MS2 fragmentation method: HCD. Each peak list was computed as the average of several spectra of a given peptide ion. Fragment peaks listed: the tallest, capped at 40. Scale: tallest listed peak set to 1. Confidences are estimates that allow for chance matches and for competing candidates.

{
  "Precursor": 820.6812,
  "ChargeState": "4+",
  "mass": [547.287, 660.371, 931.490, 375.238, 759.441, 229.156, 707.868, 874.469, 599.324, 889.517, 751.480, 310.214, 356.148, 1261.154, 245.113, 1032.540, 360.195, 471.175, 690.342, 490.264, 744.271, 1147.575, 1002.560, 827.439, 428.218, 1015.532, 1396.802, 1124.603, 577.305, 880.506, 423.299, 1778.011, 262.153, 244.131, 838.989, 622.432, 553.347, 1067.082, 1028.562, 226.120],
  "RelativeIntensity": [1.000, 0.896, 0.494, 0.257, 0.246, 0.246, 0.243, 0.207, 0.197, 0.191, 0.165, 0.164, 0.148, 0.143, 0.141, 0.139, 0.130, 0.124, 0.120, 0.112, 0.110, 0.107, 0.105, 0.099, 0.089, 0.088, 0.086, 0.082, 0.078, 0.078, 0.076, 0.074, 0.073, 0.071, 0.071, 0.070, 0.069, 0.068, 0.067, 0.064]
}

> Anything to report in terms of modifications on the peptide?
Yes, the peptide carries deamidation on N20.

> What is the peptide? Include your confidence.
AKPVLLEPIMKVEVETPEEN(+0.98)TGDVIGDLSR
Estimated confidence: 99%

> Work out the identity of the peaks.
{"262.153": "y2", "310.214": "int(PVL)", "356.148": "int(PEE)", "375.238": "y3", "423.299": "int(PVLL)", "471.175": "int(PEEN(+0.98))", "490.264": "y4", "547.287": "y5", "622.432": "b6", "660.371": "y6", "751.480": "b7", "759.441": "y7", "838.989": "b15(2+)", "874.469": "y8", "880.506": "b16-H2O(2+)", "889.517": "b16(2+)", "931.490": "y9", "1002.560": "b18(2+)", "1032.540": "y10", "1067.082": "b19(2+)", "1124.603": "b20(2+)", "1147.575": "y11", "1261.154": "b23(2+)", "1778.011": "b16"}

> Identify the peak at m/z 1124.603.
At m/z 1124.603: b20(2+), corresponding to the first 20 residues (AKPVLLEPIMKVEVETPEEN), charge 2+.

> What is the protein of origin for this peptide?
Elongation factor G (fusA, P0A6M8), residues 608 to 637.

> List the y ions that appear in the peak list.
y2, y3, y4, y5, y6, y7, y8, y9, y10 and y11.

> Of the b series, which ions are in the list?
b6, b7, b15, b16, b18, b19, b20 and b23.